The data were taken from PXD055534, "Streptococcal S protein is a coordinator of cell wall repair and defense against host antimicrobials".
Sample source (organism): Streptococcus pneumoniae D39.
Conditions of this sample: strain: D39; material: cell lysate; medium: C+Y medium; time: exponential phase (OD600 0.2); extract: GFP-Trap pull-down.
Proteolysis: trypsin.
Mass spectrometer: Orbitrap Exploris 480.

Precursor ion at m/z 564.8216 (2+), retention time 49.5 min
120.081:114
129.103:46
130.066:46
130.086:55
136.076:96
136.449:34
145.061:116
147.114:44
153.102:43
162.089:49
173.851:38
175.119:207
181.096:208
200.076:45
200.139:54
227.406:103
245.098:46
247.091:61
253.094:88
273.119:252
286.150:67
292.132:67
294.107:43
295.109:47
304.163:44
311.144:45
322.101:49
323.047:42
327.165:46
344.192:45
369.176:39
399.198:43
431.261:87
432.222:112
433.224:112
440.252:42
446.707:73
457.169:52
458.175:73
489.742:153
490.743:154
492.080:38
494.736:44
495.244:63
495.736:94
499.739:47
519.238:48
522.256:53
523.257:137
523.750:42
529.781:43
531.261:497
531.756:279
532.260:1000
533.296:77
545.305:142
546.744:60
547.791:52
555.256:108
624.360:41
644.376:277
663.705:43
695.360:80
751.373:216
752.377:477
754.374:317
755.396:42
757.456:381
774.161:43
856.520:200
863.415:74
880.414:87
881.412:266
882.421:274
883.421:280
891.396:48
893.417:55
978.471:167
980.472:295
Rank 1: SGQVLVNGQVK
P(correct): 99%
Modifications: none
Calculated monoisotopic mass: 1127.6299 Da
Explained intensity: 17%
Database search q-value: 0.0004
Protein match: Pseudouridine synthase (rluD, A0A0H2ZLJ4)
Residues: 33-43
Organism: Streptococcus pneumoniae
Precursor neutral mass: 1127.629 Da
Ion assignments: y1-H2O = 129.103; y1-NH3 = 130.086; b2 = 145.061; y1 = 147.114; b3 = 273.119; y4 = 431.261; y5 = 545.305; y6 = 644.376; b8 = 755.396; y7 = 757.456; y8 = 856.520